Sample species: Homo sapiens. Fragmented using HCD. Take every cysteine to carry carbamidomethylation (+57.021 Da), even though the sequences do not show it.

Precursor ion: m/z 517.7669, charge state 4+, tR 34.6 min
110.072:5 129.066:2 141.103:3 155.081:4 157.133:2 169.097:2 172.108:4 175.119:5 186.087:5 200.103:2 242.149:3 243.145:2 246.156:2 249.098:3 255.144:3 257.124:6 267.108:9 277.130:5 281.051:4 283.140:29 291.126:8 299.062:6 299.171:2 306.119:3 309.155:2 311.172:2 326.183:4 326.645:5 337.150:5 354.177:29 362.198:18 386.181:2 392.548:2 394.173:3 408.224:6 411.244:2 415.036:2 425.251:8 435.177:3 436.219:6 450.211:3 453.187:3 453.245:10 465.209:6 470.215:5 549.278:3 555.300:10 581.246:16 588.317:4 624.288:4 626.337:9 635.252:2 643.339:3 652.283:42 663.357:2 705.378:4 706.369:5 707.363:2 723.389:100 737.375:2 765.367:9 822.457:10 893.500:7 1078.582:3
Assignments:
- 175.12: y1+ +R
- 411.24: y3+ +HV
- 555.30: y5+ +GS
- 626.34: y6+ +A
- 723.39: y7+ +P
- 362.20: y7++
- 822.46: y8+ +V
- 893.50: y9+ +A
- 1078.58: y11+ +GQ
- 588.32: y12++ +P
- 392.55: y12+++
- 267.11: b2+ +HE
- 453.19: b3+ +W
- 581.25: b4+ +Q
- 291.13: b4++
- 652.28: b5+ +A
- 326.65: b5++
- 765.37: b6+ +L
- 705.38: y7-H2O+
- 706.37: y7-NH3+
- 643.34: y13-H2O++
- 249.10: b2-H2O+
- 435.18: b3-H2O+
- 635.25: b5-NH3+
- 624.29: a5+
- 737.38: a6+
- 129.07: int. AG
- 141.10: int. PA-CO
- 155.08: int. PG
- 169.10: int. PA
- 172.11: int. QA-CO
- 186.09: int. GQ
- 200.10: int. QA
- 242.15: int. LQ
- 257.12: int. GQA
- 283.14: int. QPG
- 299.17: int. QAV
- 354.18: int. PGQA
- 386.18: int. WQA
- 450.21: int. PAGSH
- 453.25: int. PGQAV
- 549.28: int. PAGSHV
- 110.07: imm H
Matches:
#1 HEWQALQPGQAVPAGSHVR, confident
Mods: none | Chemical formula: C91H138N30O26 | Calculated monoisotopic mass: 2067.0399 Da | Precursor error: -0.7 ppm | Intensity explained: 84% | Protein: Nucleotide exchange factor SIL1 (SIL1, Q9H173) | Residues: 74-92 | Species: Homo sapiens | Observed mass: 2067.038 Da | Order not shown by the fragments: H1-E2, G9-Q10, G15-S16, H17-V18